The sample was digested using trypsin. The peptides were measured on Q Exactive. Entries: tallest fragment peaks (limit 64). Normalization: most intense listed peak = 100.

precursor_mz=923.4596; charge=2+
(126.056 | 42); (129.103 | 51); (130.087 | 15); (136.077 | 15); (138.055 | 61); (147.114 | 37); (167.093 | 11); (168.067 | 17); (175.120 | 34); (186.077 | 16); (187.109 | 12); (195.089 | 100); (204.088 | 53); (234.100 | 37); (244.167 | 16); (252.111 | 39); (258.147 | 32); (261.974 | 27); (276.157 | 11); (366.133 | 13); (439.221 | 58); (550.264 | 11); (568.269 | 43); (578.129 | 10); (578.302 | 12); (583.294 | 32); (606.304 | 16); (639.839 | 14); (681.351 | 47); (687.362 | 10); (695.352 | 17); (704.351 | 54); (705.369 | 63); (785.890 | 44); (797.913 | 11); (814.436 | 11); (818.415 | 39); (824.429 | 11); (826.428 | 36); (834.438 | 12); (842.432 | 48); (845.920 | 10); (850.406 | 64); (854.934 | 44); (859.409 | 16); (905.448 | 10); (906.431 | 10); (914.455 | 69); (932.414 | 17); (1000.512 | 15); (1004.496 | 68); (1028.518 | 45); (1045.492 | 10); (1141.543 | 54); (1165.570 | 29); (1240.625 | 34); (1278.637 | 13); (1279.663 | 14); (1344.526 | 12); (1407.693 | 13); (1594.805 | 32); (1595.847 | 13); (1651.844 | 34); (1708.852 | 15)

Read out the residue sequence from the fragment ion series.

The neutral mass is 1844.905 Da for the 2+ precursor at m/z 923.4596.

For the y series, read from the C-terminus and start from water plus a proton (19.018):
y1 147.114: +128.096 = K
y2 276.157: +129.043 = E
y3 439.221: +163.064 = Y
y4 568.269: +129.048 = E
y5 681.351: +113.082 = L/I
y6 818.415: +137.064 = H
y7 1004.496: +186.081 = W
y8 1141.543: +137.047 = H
y9 1240.625: +99.082 = V
y? 1594.805: +354.180 = a stretch that the mass alone does not identify
y? 1651.844: +57.039 = G
y? 1708.852: +57.008 = G
Last y ion to MH+: 137.06 = H

From the N-terminus, the b series, with one proton (1.007) as its origin:
b2 195.089: +194.082 = perhaps G + H (order unknown)
b3 252.111: +57.022 = G
b? 606.304: +354.193 = a stretch that the mass alone does not identify
b? 705.369: +99.065 = V
b? 842.432: +137.063 = H
b? 1028.518: +186.086 = W
b? 1165.570: +137.052 = H
b? 1278.637: +113.067 = L/I
b? 1407.693: +129.056 = E
Taking water and the last b ion from MH+ leaves 420.21 = a stretch that the mass alone does not identify

From these steps alone: HGG[354.193]VHWHLEYEK. Leu and Ile weigh the same, so both are written L.

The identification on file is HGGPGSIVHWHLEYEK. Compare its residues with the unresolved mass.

354.193 Da is PGSI, whose residues add up to 354.190.
Peptide mass: 1844.896 Da (calculated).

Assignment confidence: very strong
What each peak is: [(129.10, "y1-H2O"), (130.09, "y1-NH3"), (136.08, "Y immonium"), (147.11, "y1"), (167.09, "a2"), (195.09, "b2"), (234.10, "b3-H2O"), (252.11, "b3"), (258.15, "y2-H2O"), (276.16, "y2"), (439.22, "y3"), (550.26, "y4-H2O"), (568.27, "y4"), (583.29, "b11++"), (606.30, "b7"), (639.84, "b12++"), (681.35, "y5"), (687.36, "b8-H2O"), (695.35, "b13-H2O++"), (704.35, "b13++"), (705.37, "b8"), (785.89, "b14++"), (797.91, "y13++"), (814.44, "a9"), (818.42, "y6"), (824.43, "b9-H2O"), (826.43, "y14++"), (842.43, "b9"), (845.92, "y15-H2O++"), (850.41, "b15++"), (854.93, "y15++"), (914.46, "parent-H2O++"), (1000.51, "a10"), (1004.50, "y7"), (1028.52, "b10"), (1141.54, "y8"), (1165.57, "b11"), (1240.63, "y9"), (1278.64, "b12"), (1407.69, "b13"), (1594.81, "y13"), (1651.84, "y14"), (1708.85, "y15")]